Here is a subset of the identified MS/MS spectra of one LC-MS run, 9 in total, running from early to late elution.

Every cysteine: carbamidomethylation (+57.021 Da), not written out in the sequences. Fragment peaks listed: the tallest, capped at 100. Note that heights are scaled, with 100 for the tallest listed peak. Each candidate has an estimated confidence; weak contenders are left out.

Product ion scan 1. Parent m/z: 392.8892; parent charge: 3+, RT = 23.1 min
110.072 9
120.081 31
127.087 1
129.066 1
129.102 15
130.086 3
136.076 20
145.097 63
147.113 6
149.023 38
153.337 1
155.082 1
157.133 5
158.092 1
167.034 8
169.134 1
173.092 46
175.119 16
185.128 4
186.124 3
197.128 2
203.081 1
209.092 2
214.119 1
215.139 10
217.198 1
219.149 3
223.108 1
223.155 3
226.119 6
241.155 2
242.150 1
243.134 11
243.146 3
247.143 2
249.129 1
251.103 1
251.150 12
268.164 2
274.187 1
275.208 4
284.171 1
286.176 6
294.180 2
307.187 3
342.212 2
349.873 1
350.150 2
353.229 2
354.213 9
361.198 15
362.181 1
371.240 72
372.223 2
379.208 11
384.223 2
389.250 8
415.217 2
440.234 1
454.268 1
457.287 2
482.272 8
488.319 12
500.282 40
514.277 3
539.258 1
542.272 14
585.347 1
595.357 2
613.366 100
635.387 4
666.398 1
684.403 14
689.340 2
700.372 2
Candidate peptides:
1) HLQYFVNKK (confidence 0.99)
Modifications: none; Molecular formula: C56H85N15O13; Error: +0.5 ppm; Residues the ladder does not order: H1-L2
Marked peaks: immonium H (110.072); immonium F (120.081); y1-H2O (129.102); y1-NH3 (130.086); immonium Y (136.076); y1 (147.113); a2 (223.155); b2 (251.150); y2 (275.208); VNK internal (342.212); b3-H2O (361.198); b3-NH3 (362.181); y3-H2O (371.240); y3-NH3 (372.223); b3 (379.208); y3 (389.250); y4 (488.319); a4 (514.277); b4 (542.272); y5 (635.387); b5 (689.340)

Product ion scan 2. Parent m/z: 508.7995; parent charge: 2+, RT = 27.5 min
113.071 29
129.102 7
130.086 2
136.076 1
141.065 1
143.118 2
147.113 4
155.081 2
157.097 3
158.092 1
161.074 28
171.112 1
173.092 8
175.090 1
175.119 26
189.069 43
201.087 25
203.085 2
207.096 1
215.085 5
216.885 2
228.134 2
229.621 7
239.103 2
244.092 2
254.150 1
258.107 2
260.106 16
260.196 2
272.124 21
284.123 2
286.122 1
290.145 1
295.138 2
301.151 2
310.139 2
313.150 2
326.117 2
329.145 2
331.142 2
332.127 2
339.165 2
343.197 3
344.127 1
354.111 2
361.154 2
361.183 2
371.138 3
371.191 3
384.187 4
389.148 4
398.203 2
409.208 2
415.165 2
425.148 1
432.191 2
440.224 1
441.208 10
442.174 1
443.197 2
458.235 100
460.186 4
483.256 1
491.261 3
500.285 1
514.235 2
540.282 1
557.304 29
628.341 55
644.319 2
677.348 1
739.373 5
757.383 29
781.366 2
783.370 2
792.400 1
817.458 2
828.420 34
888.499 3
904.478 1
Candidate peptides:
1) KACNGLLLK (confidence 0.90)
Modifications: only the fixed ones; Molecular formula: C44H81N13O12S; Error: -0.4 ppm; Residues the ladder does not order: C3-L6
Marked peaks: y1-H2O (129.102); y1-NH3 (130.086); y1 (147.113); y2 (260.196); precursor-NH3²⁺ (500.285); b6 (644.319); y7 (817.458); y8 (888.499)
Likely also present: GMAEAVPADR (2+, m/z 508.75): y1 (175.119); b2 (189.069); b3 (260.106); y2 (290.145); y3 (361.183); b4 (389.148); y4 (458.235); b5 (460.186); y5 (557.304); y6 (628.341); y7 (757.383); y8 (828.420)

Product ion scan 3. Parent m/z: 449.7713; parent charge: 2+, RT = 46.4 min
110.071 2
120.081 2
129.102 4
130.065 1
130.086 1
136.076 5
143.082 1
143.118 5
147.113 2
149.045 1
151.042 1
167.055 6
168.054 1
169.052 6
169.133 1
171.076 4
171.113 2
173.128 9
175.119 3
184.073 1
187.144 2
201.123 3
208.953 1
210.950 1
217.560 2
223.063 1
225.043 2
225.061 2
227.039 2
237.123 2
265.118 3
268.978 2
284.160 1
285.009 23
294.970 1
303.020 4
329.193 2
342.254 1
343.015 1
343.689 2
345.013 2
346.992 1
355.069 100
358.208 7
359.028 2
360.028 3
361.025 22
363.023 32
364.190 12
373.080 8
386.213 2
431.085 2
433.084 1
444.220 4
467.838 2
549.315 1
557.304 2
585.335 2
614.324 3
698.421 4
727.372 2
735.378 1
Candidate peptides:
1) TVLGGLPGGK (confidence 0.90)
Modifications: none; Molecular formula: C40H71N11O12; Error: -0.4 ppm; Residues the ladder does not order: T1-V2, G4-L6, P7-G9
Marked peaks: y1-H2O (129.102); y1-NH3 (130.086); y1 (147.113); a2 (173.128); b2 (201.123); y4 (358.208); y7 (585.335); y8 (698.421)

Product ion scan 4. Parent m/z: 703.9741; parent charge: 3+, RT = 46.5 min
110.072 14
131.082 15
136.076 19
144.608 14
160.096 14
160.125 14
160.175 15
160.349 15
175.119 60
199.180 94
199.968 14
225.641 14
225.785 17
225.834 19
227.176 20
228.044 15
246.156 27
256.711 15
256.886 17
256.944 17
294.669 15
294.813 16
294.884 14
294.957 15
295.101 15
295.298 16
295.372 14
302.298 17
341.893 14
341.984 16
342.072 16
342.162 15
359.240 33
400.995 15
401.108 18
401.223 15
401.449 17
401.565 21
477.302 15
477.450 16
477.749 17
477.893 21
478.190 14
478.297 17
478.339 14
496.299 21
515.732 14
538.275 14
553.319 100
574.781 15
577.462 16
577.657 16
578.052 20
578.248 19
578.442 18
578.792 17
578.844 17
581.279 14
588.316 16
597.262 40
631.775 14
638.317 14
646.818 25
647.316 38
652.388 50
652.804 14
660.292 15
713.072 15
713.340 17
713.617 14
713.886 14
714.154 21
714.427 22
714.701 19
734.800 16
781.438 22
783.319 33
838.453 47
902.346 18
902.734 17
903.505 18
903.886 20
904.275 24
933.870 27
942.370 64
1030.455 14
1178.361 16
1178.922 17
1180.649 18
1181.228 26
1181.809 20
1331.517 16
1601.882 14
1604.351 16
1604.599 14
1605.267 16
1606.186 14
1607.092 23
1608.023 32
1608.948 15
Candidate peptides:
1) LIGTCPHCSYNFCSTHR (confidence 0.90)
Modifications: only the fixed ones; Molecular formula: C88H132N28O27S3; Error: +1.2 ppm; Residues the ladder does not order: G3-C5, C8-F12, C13-H16
Marked peaks: immonium H (110.072); immonium Y (136.076); y1 (175.119); a2 (199.180); b2 (227.176); y5 (660.292); y11²⁺ (734.800); y12²⁺ (783.319); y15-NH3²⁺ (933.870); y15²⁺ (942.370); y10 (1331.517)

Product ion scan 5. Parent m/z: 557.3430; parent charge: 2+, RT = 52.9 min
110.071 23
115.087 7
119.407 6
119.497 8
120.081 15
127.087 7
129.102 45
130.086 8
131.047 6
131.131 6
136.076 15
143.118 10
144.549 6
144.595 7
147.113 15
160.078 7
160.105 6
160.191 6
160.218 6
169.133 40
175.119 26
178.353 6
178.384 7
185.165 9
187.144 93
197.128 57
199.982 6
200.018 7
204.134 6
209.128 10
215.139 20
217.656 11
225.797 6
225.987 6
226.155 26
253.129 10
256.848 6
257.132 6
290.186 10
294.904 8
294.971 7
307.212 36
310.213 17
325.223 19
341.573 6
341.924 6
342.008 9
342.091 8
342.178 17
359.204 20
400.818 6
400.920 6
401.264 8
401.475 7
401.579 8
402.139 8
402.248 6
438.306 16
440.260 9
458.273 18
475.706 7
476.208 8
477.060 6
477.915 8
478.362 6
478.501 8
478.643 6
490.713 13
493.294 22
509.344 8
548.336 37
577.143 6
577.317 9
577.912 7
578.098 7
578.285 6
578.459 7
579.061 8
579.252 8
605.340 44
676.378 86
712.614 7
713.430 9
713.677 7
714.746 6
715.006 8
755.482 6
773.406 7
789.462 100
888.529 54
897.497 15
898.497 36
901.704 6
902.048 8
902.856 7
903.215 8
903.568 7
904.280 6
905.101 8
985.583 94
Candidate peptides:
1) KPVIAFVPSR (confidence 0.99)
Modifications: none; Molecular formula: C53H88N14O12; Error: +0.7 ppm; Residues the ladder does not order: P8-S9
Marked peaks: immonium F (120.081); PV-CO internal (169.133); y1 (175.119); PV internal (197.128); b2-NH3 (209.128); b2 (226.155); b3-H2O (307.212); PVI internal (310.213); b3 (325.223); y3-NH3 (342.178); y3 (359.204); b4 (438.306); y4-H2O (440.260); y4 (458.273); y9²⁺ (493.294); b5 (509.344); precursor-H2O²⁺ (548.336); y5 (605.340); y6 (676.378); b7 (755.482); y7 (789.462); y8 (888.529); y9 (985.583)

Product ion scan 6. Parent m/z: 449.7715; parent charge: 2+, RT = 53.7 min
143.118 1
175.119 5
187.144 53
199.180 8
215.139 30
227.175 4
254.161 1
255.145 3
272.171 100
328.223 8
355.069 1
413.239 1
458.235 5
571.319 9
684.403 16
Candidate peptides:
1) TLLIADPR (confidence 0.99)
Modifications: none; Molecular formula: C40H71N11O12; Error: +0.1 ppm; Residues the ladder does not order: T1-L2, A5-D6
Marked peaks: y1 (175.119); a2 (187.144); LL-CO internal (199.180); b2 (215.139); LL internal (227.175); y2-H2O (254.161); y2-NH3 (255.145); y2 (272.171); b3 (328.223); LIAD internal (413.239); y4 (458.235); y5 (571.319); y6 (684.403)

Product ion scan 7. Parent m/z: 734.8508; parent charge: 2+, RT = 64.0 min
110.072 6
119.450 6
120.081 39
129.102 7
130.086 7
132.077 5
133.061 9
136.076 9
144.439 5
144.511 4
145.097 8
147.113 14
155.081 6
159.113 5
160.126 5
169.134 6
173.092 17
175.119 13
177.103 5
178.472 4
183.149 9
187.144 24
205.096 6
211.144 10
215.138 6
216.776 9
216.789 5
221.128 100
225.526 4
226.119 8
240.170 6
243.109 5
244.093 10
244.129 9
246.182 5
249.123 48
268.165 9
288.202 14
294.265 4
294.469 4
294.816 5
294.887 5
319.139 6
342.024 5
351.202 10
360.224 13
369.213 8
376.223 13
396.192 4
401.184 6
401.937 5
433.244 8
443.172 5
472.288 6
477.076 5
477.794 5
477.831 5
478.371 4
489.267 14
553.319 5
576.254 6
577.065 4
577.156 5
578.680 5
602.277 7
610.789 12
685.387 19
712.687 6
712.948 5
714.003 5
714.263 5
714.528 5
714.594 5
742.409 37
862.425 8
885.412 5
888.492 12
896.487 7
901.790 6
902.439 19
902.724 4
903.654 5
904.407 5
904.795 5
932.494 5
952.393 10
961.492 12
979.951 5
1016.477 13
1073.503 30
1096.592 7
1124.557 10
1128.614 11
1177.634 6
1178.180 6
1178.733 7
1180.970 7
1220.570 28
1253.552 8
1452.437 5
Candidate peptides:
1) TFFGNCGPVENVK (confidence 0.99)
Modifications: only the fixed ones; Molecular formula: C65H97N17O20S; Error: +3.7 ppm; Residues the ladder does not order: T1-F2, P8-V9
Marked peaks: immonium F (120.081); y1-H2O (129.102); y1-NH3 (130.086); y1 (147.113); GP internal (155.081); FG-CO internal (177.103); FG internal (205.096); a2 (221.128); EN internal (244.093); y2 (246.182); b2 (249.123); FGN internal (319.139); y3 (360.224); b3 (396.192); y4 (489.267); y11-NH3²⁺ (602.277); y11²⁺ (610.789); y6 (685.387); y7 (742.409); y8-NH3 (885.412); y8 (902.439); y9 (1016.477); y10 (1073.503); y11 (1220.570)

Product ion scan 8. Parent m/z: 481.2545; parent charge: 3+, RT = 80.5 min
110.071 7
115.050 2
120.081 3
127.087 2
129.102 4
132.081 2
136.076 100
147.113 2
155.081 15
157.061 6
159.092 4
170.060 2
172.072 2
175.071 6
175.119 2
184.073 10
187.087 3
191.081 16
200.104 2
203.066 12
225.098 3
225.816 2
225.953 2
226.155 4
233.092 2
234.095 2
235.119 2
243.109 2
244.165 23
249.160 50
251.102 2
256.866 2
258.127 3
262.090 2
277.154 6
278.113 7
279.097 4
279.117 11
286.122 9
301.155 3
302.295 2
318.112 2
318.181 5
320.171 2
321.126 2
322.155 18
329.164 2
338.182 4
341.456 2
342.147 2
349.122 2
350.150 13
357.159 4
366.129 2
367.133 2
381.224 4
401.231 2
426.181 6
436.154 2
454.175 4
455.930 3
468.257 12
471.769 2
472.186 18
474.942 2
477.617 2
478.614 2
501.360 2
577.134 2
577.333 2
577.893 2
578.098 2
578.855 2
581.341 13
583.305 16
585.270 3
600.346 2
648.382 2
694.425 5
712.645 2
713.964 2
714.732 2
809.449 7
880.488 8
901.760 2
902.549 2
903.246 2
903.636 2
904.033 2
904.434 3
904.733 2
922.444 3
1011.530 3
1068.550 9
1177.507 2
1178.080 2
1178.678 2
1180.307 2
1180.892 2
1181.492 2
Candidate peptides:
1) YLPGMADILSHPK (confidence 0.99)
Modifications: none; Molecular formula: C66H104N16O18S; Error: -1.3 ppm; Residues the ladder does not order: Y1-L2
Marked peaks: immonium H (110.071); PG-CO internal (127.087); y1-H2O (129.102); immonium Y (136.076); y1 (147.113); PG internal (155.081); SH internal (225.098); y2-H2O (226.155); HP internal (235.119); y2 (244.165); a2 (249.160); b2 (277.154); PGM internal (286.122); MAD internal (318.112); LSH-H2O internal (320.171); LSH internal (338.182); PGMA internal (357.159); y3 (381.224); y4 (468.257); PGMAD internal (472.186); y5 (581.341); y11²⁺ (583.305); PGMADI internal (585.270); y6 (694.425); y7 (809.449); y8 (880.488); y9 (1011.530); y10 (1068.550)

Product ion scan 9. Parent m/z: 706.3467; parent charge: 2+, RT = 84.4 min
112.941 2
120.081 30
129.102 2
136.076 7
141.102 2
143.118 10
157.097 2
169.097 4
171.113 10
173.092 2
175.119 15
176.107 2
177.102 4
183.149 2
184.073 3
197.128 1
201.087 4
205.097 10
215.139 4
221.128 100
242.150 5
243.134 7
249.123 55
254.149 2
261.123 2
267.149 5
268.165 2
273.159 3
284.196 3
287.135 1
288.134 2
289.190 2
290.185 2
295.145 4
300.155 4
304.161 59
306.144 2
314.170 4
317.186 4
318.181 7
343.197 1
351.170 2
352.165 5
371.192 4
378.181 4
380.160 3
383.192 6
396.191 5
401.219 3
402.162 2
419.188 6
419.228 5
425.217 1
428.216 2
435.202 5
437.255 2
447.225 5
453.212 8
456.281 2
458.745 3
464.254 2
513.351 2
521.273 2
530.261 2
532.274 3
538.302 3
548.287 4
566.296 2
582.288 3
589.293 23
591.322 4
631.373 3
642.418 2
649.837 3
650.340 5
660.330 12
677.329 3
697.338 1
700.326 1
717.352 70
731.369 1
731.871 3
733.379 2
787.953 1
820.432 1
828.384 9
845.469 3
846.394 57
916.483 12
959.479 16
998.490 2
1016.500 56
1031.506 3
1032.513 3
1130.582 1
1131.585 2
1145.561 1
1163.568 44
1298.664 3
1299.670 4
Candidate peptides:
1) TFFGLEGAGLDER (confidence 0.99)
Modifications: none; Molecular formula: C63H94N16O21; Error: +0.6 ppm; Residues the ladder does not order: T1-F2
Marked peaks: immonium F (120.081); GL-CO internal (143.118); GL internal (171.113); y1 (175.119); FG-CO internal (177.102); FG internal (205.097); LE-CO internal (215.139); a2 (221.128); AGL internal (242.150); LE internal (243.134); b2 (249.123); FF-CO internal (267.149); y2-NH3 (287.135); FF internal (295.145); GLE internal (300.155); y2 (304.161); FGL internal (318.181); FFG internal (352.165); LEGA internal (371.192); b3-H2O (378.181); b3 (396.191); y3-NH3 (402.162); y3 (419.188); a4 (425.217); b4-H2O (435.202); FGLE internal (447.225); b4 (453.212); y4 (532.274); a5 (538.302); b5-H2O (548.287); b5 (566.296); y11²⁺ (582.288); y5 (589.293); y6 (660.330); b6-H2O (677.329); precursor-H2O²⁺ (697.338); y7-NH3 (700.326); y7 (717.352); y8-H2O (828.384); y8 (846.394); y9 (959.479); y10-H2O (998.490); y10 (1016.500); y11-H2O (1145.561); y11 (1163.568)

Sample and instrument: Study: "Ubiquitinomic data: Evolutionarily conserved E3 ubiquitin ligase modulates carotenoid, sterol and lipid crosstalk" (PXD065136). The analysed material came from Phaffia rhodozyma. The sample: strain: CBS 6938; material: cells; time: 12 h culture; extract: K-ε-GG ubiquitin remnant peptide enrichment. Cleavage enzyme: trypsin. Instrument and fragmentation method: Q Exactive HF-X, HCD.